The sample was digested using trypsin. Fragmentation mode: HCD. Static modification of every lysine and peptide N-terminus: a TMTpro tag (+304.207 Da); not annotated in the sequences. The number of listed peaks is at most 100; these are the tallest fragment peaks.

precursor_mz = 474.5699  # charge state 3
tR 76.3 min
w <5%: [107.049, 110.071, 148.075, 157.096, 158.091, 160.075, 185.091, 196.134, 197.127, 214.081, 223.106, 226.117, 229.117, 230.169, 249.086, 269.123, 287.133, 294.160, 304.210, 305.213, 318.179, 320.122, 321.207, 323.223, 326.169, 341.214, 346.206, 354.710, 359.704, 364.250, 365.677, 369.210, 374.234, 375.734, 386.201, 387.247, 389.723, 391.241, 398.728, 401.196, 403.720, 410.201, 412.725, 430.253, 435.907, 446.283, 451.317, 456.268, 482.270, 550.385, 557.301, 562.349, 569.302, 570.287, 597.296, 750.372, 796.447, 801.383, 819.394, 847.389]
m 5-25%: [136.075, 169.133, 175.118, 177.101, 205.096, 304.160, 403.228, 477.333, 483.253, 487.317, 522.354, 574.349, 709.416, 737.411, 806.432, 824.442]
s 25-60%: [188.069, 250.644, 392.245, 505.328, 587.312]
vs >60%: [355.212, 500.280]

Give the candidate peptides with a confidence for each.
SLS(+79.97)YSPVER (0.99)

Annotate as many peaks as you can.
500.280 -> y4, 250.644 -> y4^2+, 392.245 -> b1, 587.312 -> y5, 505.328 -> b2, 403.228 -> y3, 574.349 -> b3-H3PO4, 737.411 -> b4-H3PO4, 175.118 -> y1, 136.075 -> imm. Y, 304.160 -> y2, 824.442 -> b5-H3PO4, 477.333 -> a2, 483.253 -> y4-NH3, 169.133 -> internal PV-CO, 487.317 -> b2-H2O, 305.213 -> cleaved tag, 294.160 -> y5^2+, 197.127 -> internal PV, 287.133 -> y2-NH3, 364.250 -> a1, 410.201 -> y7-H3PO4^2+, 157.096 -> internal SP-CO, 326.169 -> internal PVE, 819.394 -> y7-H3PO4, 482.270 -> y4-H2O, 750.372 -> y6, 386.201 -> y3-NH3, 569.302 -> y5-H2O, 570.287 -> y5-NH3, 229.117 -> internal VE, 185.091 -> internal SP, 158.091 -> y1-NH3

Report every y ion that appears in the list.
y1, y2, y3, y4, y5 and y6.